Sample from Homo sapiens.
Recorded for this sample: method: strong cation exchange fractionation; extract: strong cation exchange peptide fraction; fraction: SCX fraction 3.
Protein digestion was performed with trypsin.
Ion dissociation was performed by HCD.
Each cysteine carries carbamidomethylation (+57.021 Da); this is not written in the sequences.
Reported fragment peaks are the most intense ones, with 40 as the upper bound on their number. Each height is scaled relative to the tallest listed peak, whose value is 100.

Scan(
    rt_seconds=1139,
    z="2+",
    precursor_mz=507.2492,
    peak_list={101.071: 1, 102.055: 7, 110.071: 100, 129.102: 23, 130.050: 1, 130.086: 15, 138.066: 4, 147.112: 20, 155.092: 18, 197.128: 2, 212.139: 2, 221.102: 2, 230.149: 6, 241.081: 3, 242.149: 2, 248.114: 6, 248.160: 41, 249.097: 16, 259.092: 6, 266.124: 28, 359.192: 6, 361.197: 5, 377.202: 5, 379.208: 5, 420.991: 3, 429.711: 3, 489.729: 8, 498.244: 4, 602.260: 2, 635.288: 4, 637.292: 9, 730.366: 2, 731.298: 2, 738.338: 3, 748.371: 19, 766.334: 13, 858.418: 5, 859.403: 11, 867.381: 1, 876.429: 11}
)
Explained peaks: 101.071 (imm. Q); 102.055 (imm. E); 110.071 (imm. H); 129.102 (y1-H2O); 130.086 (y1-NH3); 147.112 (y1); 230.149 (y2-H2O); 241.081 (EE-H2O internal); 242.149 (QL internal); 248.114 (b2-H2O); 248.160 (y2); 249.097 (b2-NH3); 259.092 (EE internal); 266.124 (b2); 359.192 (y3-H2O); 361.197 (b3-H2O); 377.202 (y3); 379.208 (b3); 429.711 (y7-H2O++); 498.244 (p-H2O++); 635.288 (y5); 637.292 (b5); 730.366 (y6-H2O); 738.338 (a6); 748.371 (y6); 766.334 (b6); 858.418 (y7-H2O); 859.403 (y7-NH3); 867.381 (b7); 876.429 (y7)
Call: HQLEEETK (prob. 99%)
Molecular formula: C42H68N12O17; Bond coverage: 6 of 7; From protein: Myosin-8 (MYH8, P13535); Residues: 1320-1327; Protein's organism: Homo sapiens; Measured neutral mass: 1012.484 Da; Order taken from the database: none